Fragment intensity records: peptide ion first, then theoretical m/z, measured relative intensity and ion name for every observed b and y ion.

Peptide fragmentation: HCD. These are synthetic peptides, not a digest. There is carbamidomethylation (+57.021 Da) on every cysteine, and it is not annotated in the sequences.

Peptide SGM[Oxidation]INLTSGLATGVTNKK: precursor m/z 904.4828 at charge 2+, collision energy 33
```text
147.113=77 [y1]
275.208=61 [y2]
292.096=902 [b3]
389.251=63 [y3]
405.180=126 [b4]
490.298=407 [y4]
519.223=87 [b5]
632.307=129 [b6]
646.388=324 [y6]
747.436=387 [y7]
818.473=357 [y8]
988.579=545 [y10]
1075.611=752 [y11]
1176.658=999 [y12]
1289.742=341 [y13]
1403.785=399 [y14]
```

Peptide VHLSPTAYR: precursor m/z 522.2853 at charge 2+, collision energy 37
```text
175.119=106 [y1]
237.135=758 [b2]
338.182=51 [y2]
350.219=199 [b3]
409.219=17 [y3]
437.251=16 [b4]
472.751=159 [y8 2+]
510.267=17 [y4]
607.320=299 [y5]
694.352=729 [y6]
807.436=999 [y7]
944.495=24 [y8]
```

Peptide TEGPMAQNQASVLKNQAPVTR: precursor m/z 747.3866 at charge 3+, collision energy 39
```text
175.119=284 [y1]
231.098=363 [b2]
236.648=21 [y4 2+]
276.167=99 [y2]
288.119=134 [b3]
375.235=31 [y3]
385.172=20 [b4]
457.264=84 [y8 2+]
472.288=780 [y4]
513.806=34 [y9 2+]
543.325=452 [y5]
606.857=40 [y11 2+]
642.375=57 [y12 2+]
671.383=350 [y6]
706.404=27 [y13 2+]
763.426=61 [y14 2+]
785.426=999 [y7]
827.455=30 [y15 2+]
862.974=68 [y16 2+]
913.521=608 [y8]
928.494=21 [y17 2+]
977.020=21 [y18 2+]
1005.531=15 [y19 2+]
1026.605=503 [y9]
1125.674=214 [y10]
1212.706=448 [y11]
1283.743=376 [y12]
1411.802=81 [y13]
1525.844=107 [y14]
1653.903=27 [y15]
```

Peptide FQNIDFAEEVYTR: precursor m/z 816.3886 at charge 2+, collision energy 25
```text
175.119=50 [y1]
276.134=999 [b2]
276.167=97 [y2]
390.177=620 [b3]
439.230=285 [y3]
503.261=243 [b4]
507.748=2 [y8 2+]
538.298=130 [y4]
618.288=125 [b5]
621.804=3 [y10 2+]
667.341=159 [y5]
678.825=22 [y11 2+]
742.854=62 [y12 2+]
765.357=60 [b6]
796.384=261 [y6]
836.394=38 [b7]
867.421=434 [y7]
965.436=20 [b8]
1014.489=360 [y8]
1094.479=22 [b9]
1129.516=953 [y9]
1193.547=25 [b10]
1242.600=219 [y10]
1356.643=648 [y11]
1484.702=2 [y12]
```

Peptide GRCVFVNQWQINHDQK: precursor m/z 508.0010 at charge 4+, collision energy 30
```text
147.113=170 [y1]
187.584=22 [b3 2+]
237.118=15 [b4 2+]
275.171=304 [y2]
310.652=108 [b5 2+]
360.187=22 [b6 2+]
374.160=172 [b3]
377.696=18 [y6 2+]
390.198=77 [y3]
441.725=76 [y7 2+]
473.229=669 [b4]
481.237=30 [b8 2+]
527.257=182 [y4]
534.765=281 [y8 2+]
598.794=64 [y9 2+]
620.297=999 [b5]
638.306=139 [b10 2+]
641.300=268 [y5]
655.815=464 [y10 2+]
705.350=153 [y11 2+]
719.366=271 [b6]
754.384=256 [y6]
778.884=22 [y12 2+]
833.409=64 [b7]
882.443=133 [y7]
1068.522=157 [y8]
```

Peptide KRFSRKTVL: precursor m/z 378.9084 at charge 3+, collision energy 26
```text
132.102=640 [y1]
231.170=43 [y2]
338.206=40 [b5 2+]
352.227=58 [y6 2+]
402.254=88 [b6 2+]
452.777=178 [b7 2+]
502.312=999 [b8 2+]
503.811=26 [y8 2+]
```

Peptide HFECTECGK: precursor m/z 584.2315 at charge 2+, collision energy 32
```text
147.113=132 [y1]
204.134=300 [y2]
285.135=929 [b2]
338.131=13 [b5 2+]
364.165=630 [y3]
377.647=6 [y6 2+]
402.653=11 [b6 2+]
414.177=102 [b3]
493.208=133 [y4]
515.702=30 [y8 2+]
574.208=95 [b4]
594.255=184 [y5]
675.255=99 [b5]
754.286=341 [y6]
804.298=229 [b6]
883.328=943 [y7]
964.329=96 [b7]
1021.350=70 [b8]
1030.397=999 [y8]
```

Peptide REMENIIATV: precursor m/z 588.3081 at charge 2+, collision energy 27
```text
118.086=64 [y1]
219.134=560 [y2]
290.171=96 [y3]
330.642=23 [b5 2+]
387.184=213 [b6 2+]
403.255=32 [y4]
443.726=379 [b7 2+]
479.245=207 [b8 2+]
529.769=143 [b9 2+]
660.277=261 [b5]
773.361=999 [b6]
886.445=774 [b7]
957.482=945 [b8]
1058.530=90 [b9]
```

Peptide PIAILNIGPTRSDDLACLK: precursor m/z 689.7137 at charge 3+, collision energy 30
```text
147.113=99 [y1]
211.144=310 [b2]
260.197=70 [y2]
282.181=277 [b3]
395.265=88 [b4]
420.228=65 [y3]
491.265=38 [y4]
604.349=114 [y5]
622.392=35 [b6]
666.832=195 [y12 2+]
723.375=116 [y13 2+]
780.396=255 [y14 2+]
836.938=397 [y15 2+]
893.480=233 [y16 2+]
928.999=999 [y17 2+]
985.541=177 [y18 2+]
```

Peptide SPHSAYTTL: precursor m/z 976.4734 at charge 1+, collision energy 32
```text
322.151=752 [b3]
409.183=395 [b4]
480.220=479 [b5]
643.283=553 [b6]
744.331=120 [b7]
792.389=999 [y7]
```

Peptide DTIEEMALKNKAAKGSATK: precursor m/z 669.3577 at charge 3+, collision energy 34
```text
147.113=426 [y1]
217.082=563 [b2]
248.160=185 [y2]
319.198=67 [y3]
330.166=97 [b3]
367.214=32 [y8 2+]
406.230=62 [y4]
459.209=126 [b4]
463.251=319 [y5]
488.283=48 [y10 2+]
552.330=178 [y11 2+]
588.251=77 [b5]
591.346=197 [y6]
608.872=184 [y12 2+]
644.391=316 [y13 2+]
662.383=252 [y7]
709.911=438 [y14 2+]
733.420=359 [y8]
774.432=557 [y15 2+]
838.954=999 [y16 2+]
844.438=49 [b16 2+]
861.515=150 [y9]
895.496=350 [y17 2+]
975.558=314 [y10]
1103.653=182 [y11]
1216.737=50 [y12]
1287.774=46 [y13]
```